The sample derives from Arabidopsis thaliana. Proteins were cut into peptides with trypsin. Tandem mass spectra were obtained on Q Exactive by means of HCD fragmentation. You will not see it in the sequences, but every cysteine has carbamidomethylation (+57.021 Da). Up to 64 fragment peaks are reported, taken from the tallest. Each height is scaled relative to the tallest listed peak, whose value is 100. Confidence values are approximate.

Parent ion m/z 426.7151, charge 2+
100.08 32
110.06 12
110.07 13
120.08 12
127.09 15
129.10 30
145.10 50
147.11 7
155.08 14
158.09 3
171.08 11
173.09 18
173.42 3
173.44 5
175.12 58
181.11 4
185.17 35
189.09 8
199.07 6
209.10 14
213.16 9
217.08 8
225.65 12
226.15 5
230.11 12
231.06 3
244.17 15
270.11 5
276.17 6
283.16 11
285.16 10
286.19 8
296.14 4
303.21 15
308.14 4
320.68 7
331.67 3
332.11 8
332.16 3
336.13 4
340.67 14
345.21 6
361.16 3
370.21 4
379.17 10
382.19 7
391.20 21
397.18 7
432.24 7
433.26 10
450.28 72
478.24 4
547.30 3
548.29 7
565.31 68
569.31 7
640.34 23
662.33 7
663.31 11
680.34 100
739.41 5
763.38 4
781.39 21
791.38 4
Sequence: ATDDFKR (high, 99%)
Modified residues: none
Error: +2.2 ppm
Matched intensity: 63%
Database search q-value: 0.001
Observed mass: 851.416 Da
Ion assignments: y1 175.12 | y2 303.21 | y3 450.28 | y4 565.31 | y4^2 283.16 | y5 680.34 | y5^2 340.67 | y6 781.39 | y6^2 391.20 | b2 173.09 | y1-NH3 158.09 | y2-NH3 286.19 | y3-NH3 433.26 | y4-H2O 547.30 | y4-NH3 548.29 | y5-H2O 662.33 | y5-NH3 663.31 | y5-H2O^2 331.67 | y5-NH3^2 332.16 | y6-H2O 763.38 | y6-H2O^2 382.19 | b2-H2O 155.08 | b3-H2O 270.11 | a2 145.10 | internal TD-CO 189.09 | internal TD-H2O 199.07 | internal TD 217.08 | internal DD 231.06 | internal FK 276.17 | internal TDD 332.11 | F immonium 120.08